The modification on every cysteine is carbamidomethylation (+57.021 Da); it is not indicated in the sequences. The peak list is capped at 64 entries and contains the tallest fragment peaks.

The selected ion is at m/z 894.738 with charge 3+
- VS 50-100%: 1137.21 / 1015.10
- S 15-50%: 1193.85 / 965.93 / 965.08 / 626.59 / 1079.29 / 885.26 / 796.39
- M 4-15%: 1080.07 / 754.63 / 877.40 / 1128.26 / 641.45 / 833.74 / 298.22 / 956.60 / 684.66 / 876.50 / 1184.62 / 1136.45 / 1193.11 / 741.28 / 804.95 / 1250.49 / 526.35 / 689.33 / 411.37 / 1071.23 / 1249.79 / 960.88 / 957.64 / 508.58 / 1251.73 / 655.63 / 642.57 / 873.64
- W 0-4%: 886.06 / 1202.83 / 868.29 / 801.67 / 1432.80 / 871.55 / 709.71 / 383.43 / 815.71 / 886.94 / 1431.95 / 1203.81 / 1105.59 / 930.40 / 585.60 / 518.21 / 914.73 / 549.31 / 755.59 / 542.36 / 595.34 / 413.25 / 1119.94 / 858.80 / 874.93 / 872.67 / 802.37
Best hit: ALLIDEVCCQNDGPHSALYTM[Oxidation]MK
ID confidence: 50%
Alternatives: ALLIDEVCCQNDGPHSALYTMM[Oxidation]K, probability 45%
Protein: Pumilio homolog 2 (PUM2, Q8TB72); Measured neutral mass: 2681.192 Da
Fragment assignments for the leading candidate: y16++ (965.08); y11++ (626.59); y18++ or b19++ (1079.29); y15++ (885.26); b7 (754.63); y21+++ (833.74); b3 (298.22); b10-H2O or y20-NH3++ (1184.62); y19++ (1136.45); y20++ (1193.11); y13++ (741.28); y14++ (804.95); y5 (689.33); b4 (411.37); y21++ (1249.79); y9++ (549.31); b7 isotope (755.59); y6 (802.37)

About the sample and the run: organism=Homo sapiens. The study looks for proteins, especially RNA degradation factors, that bind to the human Pumilio proteins PUM1 and PUM2. FLAG-tagged Pumilio proteins were immunoprecipitated from human cells and the co-purifying proteins were identified by mass spectrometry. Experimental condition: extract: FLAG immunoprecipitate. The proteins underwent trypsin digestion. Mass spectrometer used: LTQ Orbitrap XL. Fragments were measured at unit resolution, so match them within 0.5 m/z.